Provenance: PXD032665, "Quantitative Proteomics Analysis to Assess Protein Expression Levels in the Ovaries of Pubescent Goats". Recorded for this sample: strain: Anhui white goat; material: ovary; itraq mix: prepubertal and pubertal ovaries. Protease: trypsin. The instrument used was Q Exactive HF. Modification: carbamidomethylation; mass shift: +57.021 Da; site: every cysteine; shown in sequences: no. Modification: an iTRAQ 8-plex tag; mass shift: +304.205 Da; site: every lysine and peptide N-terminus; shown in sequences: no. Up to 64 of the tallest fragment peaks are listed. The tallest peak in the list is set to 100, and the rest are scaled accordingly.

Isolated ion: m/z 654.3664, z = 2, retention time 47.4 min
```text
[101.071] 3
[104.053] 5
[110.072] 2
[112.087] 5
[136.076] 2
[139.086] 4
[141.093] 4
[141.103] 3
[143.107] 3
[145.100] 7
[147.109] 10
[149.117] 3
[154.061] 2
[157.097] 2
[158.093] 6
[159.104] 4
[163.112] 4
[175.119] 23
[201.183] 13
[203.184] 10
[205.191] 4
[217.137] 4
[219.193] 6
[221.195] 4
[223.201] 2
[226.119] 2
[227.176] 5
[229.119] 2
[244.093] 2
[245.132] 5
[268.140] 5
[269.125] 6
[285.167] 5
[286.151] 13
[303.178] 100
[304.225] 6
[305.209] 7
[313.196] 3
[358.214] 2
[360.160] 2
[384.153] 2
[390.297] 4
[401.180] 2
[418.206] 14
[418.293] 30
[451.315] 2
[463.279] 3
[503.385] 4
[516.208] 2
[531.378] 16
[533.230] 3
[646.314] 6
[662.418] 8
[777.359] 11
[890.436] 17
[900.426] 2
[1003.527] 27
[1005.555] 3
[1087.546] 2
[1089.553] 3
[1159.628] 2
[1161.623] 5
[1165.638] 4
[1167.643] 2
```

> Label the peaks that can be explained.
101.07 -> Q immonium; 104.05 -> M immonium; 112.09 -> R-NH3 immonium; 158.09 -> y(1)-NH3; 175.12 -> y(1); 217.14 -> LM-CO internal; 229.12 -> LD internal; 244.09 -> DQ internal; 245.13 -> LM internal; 285.17 -> y(2)-H2O; 286.15 -> y(2)-NH3; 303.18 -> y(2); 305.21 -> tag ion; 358.21 -> LML internal; 360.16 -> MLD internal; 390.30 -> a(1); 401.18 -> y(3)-NH3; 418.21 -> y(3); 418.29 -> b(1); 503.39 -> a(2); 516.21 -> y(4)-NH3; 531.38 -> b(2); 533.23 -> y(4); 646.31 -> y(5); 662.42 -> b(3); 777.36 -> y(6); 890.44 -> y(7); 1005.56 -> b(6)

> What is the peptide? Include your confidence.
* LLMLDDQR - firm, 99%

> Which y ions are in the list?
y1, y2, y3, y4, y5, y6 and y7.

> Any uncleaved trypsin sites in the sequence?
No.

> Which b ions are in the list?
b1, b2, b3 and b6.

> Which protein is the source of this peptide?
Glucosylceramidase (GBA1, A0A8C2N4S9), residues 372 to 379.